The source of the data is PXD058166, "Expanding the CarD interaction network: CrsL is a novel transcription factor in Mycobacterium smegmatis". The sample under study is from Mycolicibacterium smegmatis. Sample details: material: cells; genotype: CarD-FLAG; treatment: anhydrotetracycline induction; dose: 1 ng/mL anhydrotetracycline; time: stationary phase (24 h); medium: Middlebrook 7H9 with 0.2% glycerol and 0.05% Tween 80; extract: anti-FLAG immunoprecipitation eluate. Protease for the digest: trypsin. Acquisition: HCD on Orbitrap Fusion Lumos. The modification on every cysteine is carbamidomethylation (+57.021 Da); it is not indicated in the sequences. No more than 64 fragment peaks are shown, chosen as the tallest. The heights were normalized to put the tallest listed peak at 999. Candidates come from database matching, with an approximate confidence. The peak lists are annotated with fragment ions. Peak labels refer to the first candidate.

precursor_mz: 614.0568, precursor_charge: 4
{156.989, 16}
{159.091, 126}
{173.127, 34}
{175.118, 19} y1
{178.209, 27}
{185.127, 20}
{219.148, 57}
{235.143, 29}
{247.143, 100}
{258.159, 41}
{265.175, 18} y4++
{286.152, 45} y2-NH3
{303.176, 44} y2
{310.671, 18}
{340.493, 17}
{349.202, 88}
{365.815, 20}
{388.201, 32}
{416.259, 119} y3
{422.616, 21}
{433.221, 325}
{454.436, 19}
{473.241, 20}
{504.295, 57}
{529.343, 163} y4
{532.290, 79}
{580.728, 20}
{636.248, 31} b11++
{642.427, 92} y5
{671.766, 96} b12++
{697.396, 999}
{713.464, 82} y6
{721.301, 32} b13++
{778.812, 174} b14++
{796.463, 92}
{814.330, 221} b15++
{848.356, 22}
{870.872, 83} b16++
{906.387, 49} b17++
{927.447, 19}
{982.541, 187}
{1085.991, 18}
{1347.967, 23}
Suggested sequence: SAHTDYESHDQAVDALALILQR [99%]
Chemical formula: C105H165N31O37
Calculated mass: 2452.1983 Da
Intensity explained: 33%
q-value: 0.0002
Protein: Alpha/beta hydrolase fold protein (MSMEI_3980, I7FP13)
Position in protein: 62-83
Neutral mass: 2452.198 Da
Probable co-eluting peptide: VFWVPGGLPTR (2+, m/z 614.84): 247.143 (b2) | 433.221 (b3) | 532.290 (b4) | 697.396 (y7) | 796.463 (y8) | 982.541 (y9)